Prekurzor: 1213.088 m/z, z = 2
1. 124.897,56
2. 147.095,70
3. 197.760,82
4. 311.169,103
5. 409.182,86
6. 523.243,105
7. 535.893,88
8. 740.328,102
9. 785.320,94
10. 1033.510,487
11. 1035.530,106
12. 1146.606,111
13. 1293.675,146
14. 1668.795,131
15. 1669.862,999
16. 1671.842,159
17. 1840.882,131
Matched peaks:
  1033.510 y9
  1146.606 y10 +I
  1293.675 y11 +F
  740.328 b8-17
Top hit: AGQSLEGNPFMFITETQNEALK
Chance of being right: 60%

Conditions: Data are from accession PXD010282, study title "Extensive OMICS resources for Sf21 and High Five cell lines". Organisms in this study: Spodoptera frugiperda and Trichoplusia ni. The sample: strain: High Five; material: cells; extract: tryptic peptides, high pH reversed-phase prefractionated; method: MaxQuant Andromeda peak list, HCD FTMS. Proteolysis: trypsin. Charge deconvolution was applied to those fragments whose charge was readable.